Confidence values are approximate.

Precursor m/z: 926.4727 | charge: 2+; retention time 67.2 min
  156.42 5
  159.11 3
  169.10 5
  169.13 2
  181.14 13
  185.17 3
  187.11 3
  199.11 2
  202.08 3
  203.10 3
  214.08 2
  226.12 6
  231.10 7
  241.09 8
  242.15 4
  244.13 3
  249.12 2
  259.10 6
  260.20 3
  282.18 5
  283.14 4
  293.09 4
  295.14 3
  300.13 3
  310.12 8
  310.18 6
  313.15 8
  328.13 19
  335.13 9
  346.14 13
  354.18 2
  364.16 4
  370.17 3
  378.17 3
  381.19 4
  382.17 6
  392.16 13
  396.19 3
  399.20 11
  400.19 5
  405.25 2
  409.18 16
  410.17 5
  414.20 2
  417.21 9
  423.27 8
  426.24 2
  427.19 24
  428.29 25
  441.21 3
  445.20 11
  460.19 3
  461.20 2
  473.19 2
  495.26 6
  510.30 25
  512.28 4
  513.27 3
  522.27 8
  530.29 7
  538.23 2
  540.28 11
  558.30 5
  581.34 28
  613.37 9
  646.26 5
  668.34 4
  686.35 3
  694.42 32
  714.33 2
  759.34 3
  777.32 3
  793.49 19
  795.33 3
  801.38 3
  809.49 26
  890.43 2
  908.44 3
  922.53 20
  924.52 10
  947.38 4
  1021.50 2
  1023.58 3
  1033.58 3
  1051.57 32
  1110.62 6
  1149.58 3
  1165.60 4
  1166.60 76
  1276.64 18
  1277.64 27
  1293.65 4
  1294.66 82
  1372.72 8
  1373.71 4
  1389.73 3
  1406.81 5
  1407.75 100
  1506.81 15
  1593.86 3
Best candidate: GGSGSVLQDEEVLASLER[Label:13C(6)]
Match confidence: 0.99
Elemental formula: C70[13C]6H128N22O31; Theoretical neutral mass: 1850.9317 Da; From protein: Ubiquitin-associated protein 1 (UBAP1, Q9NZ09); Protein positions: 203-220; Observed mass: 1850.931 Da
Labelled peaks:
| m/z | ion |
|---|---|
| 181.14 | y1 |
| 310.18 | y2 |
| 423.27 | y3 |
| 510.30 | y4 |
| 581.34 | y5 |
| 694.42 | y6 |
| 793.49 | y7 |
| 922.53 | y8 |
| 1051.57 | y9 |
| 1166.60 | y10 |
| 1294.66 | y11 |
| 1407.75 | y12 |
| 1506.81 | y13 |
| 202.08 | b3 |
| 259.10 | b4 |
| 346.14 | b5 |
| 445.20 | b6 |
| 686.35 | b8 |
| 801.38 | b9 |
| 1149.58 | y10-17 |
| 1276.64 | y11-18 |
| 1277.64 | y11-17 |
| 1389.73 | y12-18 |
| 241.09 | b4-18 |
| 328.13 | b5-18 |
| 427.19 | b6-18 |
| 540.28 | b7-18 |
| 668.34 | b8-18 |
| 417.21 | a6 |
| 159.11 | int. SV-28 |
| 169.10 | int. SV-18 |
| 187.11 | int. SV |
| 226.12 | int. GSV-18 |
| 242.15 | int. LQ |
| 244.13 | int. GSV |
| 473.19 | int. DEEV |

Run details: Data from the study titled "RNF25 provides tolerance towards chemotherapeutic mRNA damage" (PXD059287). Sample origin: Homo sapiens. Sample details: strain: HAP1; material: cells; dose: 5 µM; time: 4 hours; extract: diGly (ubiquitin remnant) peptide enrichment. Enzyme: trypsin. Note that the data were acquired on Q Exactive Plus with HCD fragmentation.